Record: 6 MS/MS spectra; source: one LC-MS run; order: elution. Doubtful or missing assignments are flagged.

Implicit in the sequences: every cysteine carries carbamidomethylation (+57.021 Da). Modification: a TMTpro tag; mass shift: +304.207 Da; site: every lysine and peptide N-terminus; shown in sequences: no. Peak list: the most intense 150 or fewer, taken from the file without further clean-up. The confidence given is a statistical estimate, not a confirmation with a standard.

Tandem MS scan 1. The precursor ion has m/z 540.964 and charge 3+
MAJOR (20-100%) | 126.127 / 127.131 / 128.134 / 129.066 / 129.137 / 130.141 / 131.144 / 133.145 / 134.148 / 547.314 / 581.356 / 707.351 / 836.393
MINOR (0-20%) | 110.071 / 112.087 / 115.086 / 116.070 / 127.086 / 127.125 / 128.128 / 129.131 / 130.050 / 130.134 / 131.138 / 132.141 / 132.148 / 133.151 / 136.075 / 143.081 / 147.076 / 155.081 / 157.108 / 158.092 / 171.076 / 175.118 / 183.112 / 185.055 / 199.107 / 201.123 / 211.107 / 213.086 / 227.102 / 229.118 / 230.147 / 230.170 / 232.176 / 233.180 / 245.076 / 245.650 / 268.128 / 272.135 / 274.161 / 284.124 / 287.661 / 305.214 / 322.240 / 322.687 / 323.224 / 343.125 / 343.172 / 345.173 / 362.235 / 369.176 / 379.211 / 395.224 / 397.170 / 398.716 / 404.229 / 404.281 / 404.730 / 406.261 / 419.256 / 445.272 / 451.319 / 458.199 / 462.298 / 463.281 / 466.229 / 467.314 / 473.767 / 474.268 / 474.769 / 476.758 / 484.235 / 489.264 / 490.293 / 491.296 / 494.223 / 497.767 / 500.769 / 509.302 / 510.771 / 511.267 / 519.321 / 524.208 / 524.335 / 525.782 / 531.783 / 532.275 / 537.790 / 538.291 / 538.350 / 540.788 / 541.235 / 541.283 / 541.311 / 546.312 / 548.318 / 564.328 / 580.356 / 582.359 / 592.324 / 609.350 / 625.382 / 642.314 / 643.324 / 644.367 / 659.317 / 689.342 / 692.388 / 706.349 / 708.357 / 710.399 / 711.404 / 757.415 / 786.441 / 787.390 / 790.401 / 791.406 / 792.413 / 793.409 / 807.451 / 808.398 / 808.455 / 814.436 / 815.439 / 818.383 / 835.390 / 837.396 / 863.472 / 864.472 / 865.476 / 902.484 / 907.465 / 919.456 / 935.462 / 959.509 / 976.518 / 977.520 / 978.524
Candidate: unidentified

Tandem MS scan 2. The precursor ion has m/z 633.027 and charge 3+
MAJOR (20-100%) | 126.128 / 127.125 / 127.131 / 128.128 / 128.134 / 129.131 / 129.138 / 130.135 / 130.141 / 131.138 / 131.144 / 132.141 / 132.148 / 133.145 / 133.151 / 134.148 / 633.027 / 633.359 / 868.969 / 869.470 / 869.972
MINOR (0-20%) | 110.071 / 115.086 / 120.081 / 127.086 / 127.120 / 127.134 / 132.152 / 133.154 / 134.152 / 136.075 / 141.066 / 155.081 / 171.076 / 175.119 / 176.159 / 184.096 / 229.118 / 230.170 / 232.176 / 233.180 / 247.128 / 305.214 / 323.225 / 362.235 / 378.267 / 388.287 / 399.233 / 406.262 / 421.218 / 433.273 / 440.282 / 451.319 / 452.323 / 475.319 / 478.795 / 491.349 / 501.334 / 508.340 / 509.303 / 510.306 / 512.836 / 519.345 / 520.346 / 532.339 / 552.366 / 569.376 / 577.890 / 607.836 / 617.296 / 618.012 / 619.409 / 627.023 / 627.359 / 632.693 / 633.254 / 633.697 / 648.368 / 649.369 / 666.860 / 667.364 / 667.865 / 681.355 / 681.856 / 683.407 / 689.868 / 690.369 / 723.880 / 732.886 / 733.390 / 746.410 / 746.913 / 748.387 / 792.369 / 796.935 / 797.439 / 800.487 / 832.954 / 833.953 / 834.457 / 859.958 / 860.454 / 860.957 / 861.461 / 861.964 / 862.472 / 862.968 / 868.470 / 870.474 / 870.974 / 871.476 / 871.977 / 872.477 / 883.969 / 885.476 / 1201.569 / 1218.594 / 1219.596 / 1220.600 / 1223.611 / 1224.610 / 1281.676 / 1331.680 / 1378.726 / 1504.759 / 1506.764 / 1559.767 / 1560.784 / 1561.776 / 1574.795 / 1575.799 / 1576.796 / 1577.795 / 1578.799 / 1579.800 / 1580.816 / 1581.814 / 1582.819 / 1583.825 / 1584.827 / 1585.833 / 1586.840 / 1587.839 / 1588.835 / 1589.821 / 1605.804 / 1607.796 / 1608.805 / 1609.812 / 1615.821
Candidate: TLPPSREEMTK
Certainty: 99%
Other contenders: -
Peak labels: y1 = 451.319; y2 = 552.366; y3 = 683.407; y8 = 1281.676; y9 = 1378.726; y9 2+ = 689.868; y10 2+ = 746.410; b1 = 406.262; b2 = 519.345; b5 = 800.487; b6 2+ = 478.795; b8 2+ = 607.836; b10 2+ = 723.880; y9-NH3 2+ = 681.355; b2-H2O = 501.334; a1 = 378.267; a2 = 491.349; p-H2O 3+ = 627.023; p 3+ = 633.027; intact tag = 305.214; reporter = 126.128; reporter = 127.120; reporter = 127.125; reporter = 127.131; reporter = 127.134; reporter = 128.128; reporter = 128.134; reporter = 129.131; reporter = 129.138; reporter = 130.135; reporter = 130.141; reporter = 131.138; reporter = 131.144; reporter = 132.141; reporter = 132.148; reporter = 132.152; reporter = 133.145; reporter = 133.151; reporter = 133.154; reporter = 134.148; reporter = 134.152; y1 M+1 = 452.323; b2 M+1 = 520.346; p-H2O 3+ M+1 = 627.359; p 3+ M+1 = 633.359; p 3+ M+2 = 633.697; y9-NH3 2+ M+1 = 681.856; y9 2+ M+1 = 690.369; y10 2+ M+1 = 746.913

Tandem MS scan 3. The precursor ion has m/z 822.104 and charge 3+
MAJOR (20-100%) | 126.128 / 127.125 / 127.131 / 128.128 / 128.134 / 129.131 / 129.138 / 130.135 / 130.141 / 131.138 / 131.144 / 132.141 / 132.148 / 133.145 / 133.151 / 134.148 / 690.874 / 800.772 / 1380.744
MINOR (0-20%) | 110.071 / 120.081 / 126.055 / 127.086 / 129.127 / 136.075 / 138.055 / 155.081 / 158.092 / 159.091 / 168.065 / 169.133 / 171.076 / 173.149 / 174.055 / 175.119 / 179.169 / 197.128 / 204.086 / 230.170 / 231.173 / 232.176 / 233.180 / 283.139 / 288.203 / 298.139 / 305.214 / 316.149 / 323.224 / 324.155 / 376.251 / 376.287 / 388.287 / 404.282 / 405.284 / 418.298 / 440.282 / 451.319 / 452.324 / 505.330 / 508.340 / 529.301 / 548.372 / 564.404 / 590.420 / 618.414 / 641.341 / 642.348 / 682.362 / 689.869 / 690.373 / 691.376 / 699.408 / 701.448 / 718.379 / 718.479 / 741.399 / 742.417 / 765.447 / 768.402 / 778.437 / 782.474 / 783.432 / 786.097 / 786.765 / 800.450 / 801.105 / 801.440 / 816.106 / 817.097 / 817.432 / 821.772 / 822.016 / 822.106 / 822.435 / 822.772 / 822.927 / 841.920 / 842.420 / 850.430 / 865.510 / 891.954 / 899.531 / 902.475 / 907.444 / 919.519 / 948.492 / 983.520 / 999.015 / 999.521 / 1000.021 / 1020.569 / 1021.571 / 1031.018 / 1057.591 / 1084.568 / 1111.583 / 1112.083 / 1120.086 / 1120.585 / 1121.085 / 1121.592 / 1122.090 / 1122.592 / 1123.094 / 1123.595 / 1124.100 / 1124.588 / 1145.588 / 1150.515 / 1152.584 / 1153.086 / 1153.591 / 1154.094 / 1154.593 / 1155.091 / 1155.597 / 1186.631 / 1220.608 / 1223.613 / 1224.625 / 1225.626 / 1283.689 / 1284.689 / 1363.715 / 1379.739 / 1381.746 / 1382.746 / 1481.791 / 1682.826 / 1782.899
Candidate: VGPPGSNGNPGPP[+15.9949]GPP[+15.9949]GPSGK
Certainty: 15%
Other contenders: VGPPGSNGNPGPPGPP[+15.9949]GP[+15.9949]SGK - 10%; VGPPGSNGNPGPP[+15.9949]GPPGP[+15.9949]SGK - 10%
The peaks do not settle the modification site.
Peak labels, taking the likeliest candidate: y1 = 451.319; y2 = 508.340; y11 = 1283.689; y12 = 1380.744; y12 2+ = 690.874; y20 2+ = 1031.018; b1 = 404.282; b9 = 1084.568; y12-NH3 = 1363.715; y12-NH3 2+ = 682.362; a1 = 376.287; p-H2O 3+ = 816.106; p 3+ = 822.106; intact tag = 305.214; reporter = 126.128; reporter = 127.125; reporter = 127.131; reporter = 128.128; reporter = 128.134; reporter = 129.127; reporter = 129.131; reporter = 129.138; reporter = 130.135; reporter = 130.141; reporter = 131.138; reporter = 131.144; reporter = 132.141; reporter = 132.148; reporter = 133.145; reporter = 133.151; reporter = 134.148; b1 M+1 = 405.284; y1 M+1 = 452.324; y12 2+ M+1 = 691.376; p 3+ M+1 = 822.435; p 3+ M+2 = 822.772; y11 M+1 = 1284.689; y12 M+1 = 1381.746; y12 M+2 = 1382.746

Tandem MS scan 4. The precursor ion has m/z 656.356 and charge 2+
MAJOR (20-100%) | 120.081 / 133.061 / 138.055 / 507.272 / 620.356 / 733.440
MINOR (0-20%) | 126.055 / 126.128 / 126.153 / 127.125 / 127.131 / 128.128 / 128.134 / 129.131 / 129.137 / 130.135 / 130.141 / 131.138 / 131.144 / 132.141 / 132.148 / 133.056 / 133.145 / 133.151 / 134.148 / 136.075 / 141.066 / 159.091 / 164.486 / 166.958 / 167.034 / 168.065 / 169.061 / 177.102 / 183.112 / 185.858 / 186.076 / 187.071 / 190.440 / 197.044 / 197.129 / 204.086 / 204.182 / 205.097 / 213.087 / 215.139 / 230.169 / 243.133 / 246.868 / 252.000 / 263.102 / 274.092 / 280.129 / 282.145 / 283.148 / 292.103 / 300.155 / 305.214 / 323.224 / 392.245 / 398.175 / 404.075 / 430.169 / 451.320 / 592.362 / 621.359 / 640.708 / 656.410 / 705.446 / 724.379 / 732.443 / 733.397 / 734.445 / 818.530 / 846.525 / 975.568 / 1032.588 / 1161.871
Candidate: SDLLLEGFN
Certainty: 99%
Other contenders: -
Peak labels: y2 = 280.129; b1 = 392.245; b2 = 507.272; b3 = 620.356; b4 = 733.440; b5 = 846.525; b6 = 975.568; b7 = 1032.588; y2-NH3 = 263.102; a3 = 592.362; a4 = 705.446; a5 = 818.530; int EG-H2O = 169.061; int GF-CO = 177.102; int EG = 187.071; int GF = 205.097; int LE-CO = 215.139; int LE = 243.133; int LEG-H2O = 282.145; int LEG = 300.155; immonium F = 120.081; intact tag = 305.214; reporter = 126.128; reporter = 127.125; reporter = 127.131; reporter = 128.128; reporter = 128.134; reporter = 129.131; reporter = 129.137; reporter = 130.135; reporter = 130.141; reporter = 131.138; reporter = 131.144; reporter = 132.141; reporter = 132.148; reporter = 133.145; reporter = 133.151; reporter = 134.148; b3 M+1 = 621.359; b4 M+1 = 734.445

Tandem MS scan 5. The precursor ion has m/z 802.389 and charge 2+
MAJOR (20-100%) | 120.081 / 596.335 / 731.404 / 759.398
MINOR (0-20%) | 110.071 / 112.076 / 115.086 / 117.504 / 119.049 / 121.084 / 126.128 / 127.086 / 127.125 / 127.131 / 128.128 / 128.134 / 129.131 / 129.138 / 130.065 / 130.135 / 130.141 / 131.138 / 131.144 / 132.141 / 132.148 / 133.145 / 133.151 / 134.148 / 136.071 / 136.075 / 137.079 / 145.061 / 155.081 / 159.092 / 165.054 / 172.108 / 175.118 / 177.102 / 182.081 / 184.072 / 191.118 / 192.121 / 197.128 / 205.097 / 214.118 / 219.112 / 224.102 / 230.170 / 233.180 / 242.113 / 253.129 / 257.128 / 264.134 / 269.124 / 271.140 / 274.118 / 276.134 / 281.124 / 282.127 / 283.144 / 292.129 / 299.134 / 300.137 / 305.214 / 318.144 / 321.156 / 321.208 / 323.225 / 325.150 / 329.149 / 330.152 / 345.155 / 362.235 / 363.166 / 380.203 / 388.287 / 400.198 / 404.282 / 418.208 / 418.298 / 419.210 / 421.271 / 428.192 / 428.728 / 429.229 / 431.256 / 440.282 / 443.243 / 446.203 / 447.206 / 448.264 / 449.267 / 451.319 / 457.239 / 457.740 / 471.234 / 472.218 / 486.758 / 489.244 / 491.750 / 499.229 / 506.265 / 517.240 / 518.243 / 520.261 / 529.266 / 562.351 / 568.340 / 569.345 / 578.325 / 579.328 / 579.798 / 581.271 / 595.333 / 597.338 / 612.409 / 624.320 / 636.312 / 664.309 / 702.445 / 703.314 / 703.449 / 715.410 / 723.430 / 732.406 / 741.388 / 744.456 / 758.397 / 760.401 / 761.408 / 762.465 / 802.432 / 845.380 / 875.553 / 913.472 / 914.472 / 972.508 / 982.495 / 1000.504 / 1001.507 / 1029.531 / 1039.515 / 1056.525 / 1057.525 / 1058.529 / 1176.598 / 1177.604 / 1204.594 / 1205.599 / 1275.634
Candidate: GSFYPGSGFAFY
Certainty: 99%
Other contenders: -
Protein match: Growth arrest-specific protein 6 (GAS6, Q14393)
Peak labels: y1 = 182.081; y2 = 329.149; y8 = 845.380; b1 = 362.235; b2 = 449.267; b3 = 596.335; b4 = 759.398; b6 = 913.472; b7 = 1000.504; b8 = 1057.525; b9 = 1204.594; b10 = 1275.634; b2-H2O = 431.256; b3-H2O = 578.325; b4-H2O = 741.388; b7-H2O = 982.495; b8-H2O = 1039.515; a2 = 421.271; a3 = 568.340; a4 = 731.404; a7 = 972.508; a8 = 1029.531; a9 = 1176.598; int PG-CO = 127.086; int GS = 145.061; int PG = 155.081; int GF-CO = 177.102; int FA-CO = 191.118; int GF = 205.097; int FA = 219.112; int PGS-H2O = 224.102; int PGS = 242.113; int SGF-H2O = 274.118; int GFA = 276.134; int SGF = 292.129; int PGSG = 299.134; int YPG = 318.144; int SGFA = 363.166; int PGSGF = 446.203; int PGSGFA = 517.240; immonium F = 120.081; immonium Y = 136.075; intact tag = 305.214; reporter = 126.128; reporter = 127.125; reporter = 127.131; reporter = 128.128; reporter = 128.134; reporter = 129.131; reporter = 129.138; reporter = 130.135; reporter = 130.141; reporter = 131.138; reporter = 131.144; reporter = 132.141; reporter = 132.148; reporter = 133.145; reporter = 133.151; reporter = 134.148; immonium F M+1 = 121.084; immonium Y M+1 = 137.079; int FA-CO M+1 = 192.121; int PGSG M+1 = 300.137; y2 M+1 = 330.152; int PGSGF M+1 = 447.206; int PGSGFA M+1 = 518.243; a3 M+1 = 569.345; b3-H2O M+1 = 579.328; b3 M+1 = 597.338; a4 M+1 = 732.406; b4 M+1 = 760.401; b4 M+2 = 761.408; b6 M+1 = 914.472; b7 M+1 = 1001.507; b8 M+1 = 1058.529; a9 M+1 = 1177.604; b9 M+1 = 1205.599

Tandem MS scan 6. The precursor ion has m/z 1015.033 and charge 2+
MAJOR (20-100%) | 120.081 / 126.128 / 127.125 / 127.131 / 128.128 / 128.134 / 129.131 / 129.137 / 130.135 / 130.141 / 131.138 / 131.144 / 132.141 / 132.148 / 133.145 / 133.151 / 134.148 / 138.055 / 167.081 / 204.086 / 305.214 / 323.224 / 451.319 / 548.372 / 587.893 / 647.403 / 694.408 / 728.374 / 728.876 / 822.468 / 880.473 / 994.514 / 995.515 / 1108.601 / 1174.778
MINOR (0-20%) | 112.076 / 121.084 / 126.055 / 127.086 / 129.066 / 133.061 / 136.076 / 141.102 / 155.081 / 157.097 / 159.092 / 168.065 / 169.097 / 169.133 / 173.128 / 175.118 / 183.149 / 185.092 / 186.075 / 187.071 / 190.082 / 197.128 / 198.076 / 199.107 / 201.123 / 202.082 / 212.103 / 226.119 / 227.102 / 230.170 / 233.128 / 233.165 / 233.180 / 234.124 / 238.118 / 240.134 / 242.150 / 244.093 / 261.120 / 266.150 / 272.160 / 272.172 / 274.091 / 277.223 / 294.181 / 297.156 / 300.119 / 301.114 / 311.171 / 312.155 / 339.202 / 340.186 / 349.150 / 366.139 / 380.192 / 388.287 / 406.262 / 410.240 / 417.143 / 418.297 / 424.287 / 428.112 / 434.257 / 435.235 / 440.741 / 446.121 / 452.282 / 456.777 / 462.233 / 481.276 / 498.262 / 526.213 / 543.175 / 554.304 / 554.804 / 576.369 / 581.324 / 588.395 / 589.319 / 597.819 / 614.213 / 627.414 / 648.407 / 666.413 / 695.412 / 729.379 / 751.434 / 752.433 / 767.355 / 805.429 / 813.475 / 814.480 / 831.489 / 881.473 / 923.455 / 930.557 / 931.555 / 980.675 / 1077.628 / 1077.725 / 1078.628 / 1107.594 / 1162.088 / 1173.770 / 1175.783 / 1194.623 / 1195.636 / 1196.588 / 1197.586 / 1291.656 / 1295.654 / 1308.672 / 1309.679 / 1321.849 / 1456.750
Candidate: EFLGENISNFLSLAGN
Certainty: 99%
Other contenders: -
Protein match: Apolipoprotein L1 (APOL1, O14791)
Peak labels: y2 = 190.082; y3 = 261.120; b1 = 434.257; b2 = 581.324; b3 = 694.408; b4 = 751.434; b5 = 880.473; b6 = 994.514; b7 = 1107.594; b8 = 1194.623; b9 = 1308.672; y3-NH3 = 244.093; b9-NH3 = 1291.656; a1 = 406.262; a3 = 666.413; int LAG = 242.150; int SLA = 272.160; int GEN = 301.114; int SNF = 349.150; int ISNF = 462.233; immonium F = 120.081; intact tag = 305.214; reporter = 126.128; reporter = 127.125; reporter = 127.131; reporter = 128.128; reporter = 128.134; reporter = 129.131; reporter = 129.137; reporter = 130.135; reporter = 130.141; reporter = 131.138; reporter = 131.144; reporter = 132.141; reporter = 132.148; reporter = 133.145; reporter = 133.151; reporter = 134.148; immonium F M+1 = 121.084; b3 M+1 = 695.412; b4 M+1 = 752.433; b5 M+1 = 881.473; b6 M+1 = 995.515; b7 M+1 = 1108.601; b8 M+1 = 1195.636; b9 M+1 = 1309.679

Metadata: The sample under study is from Homo sapiens. Enzyme used for proteolysis: trypsin. Run on Orbitrap Exploris 480, fragmented with HCD.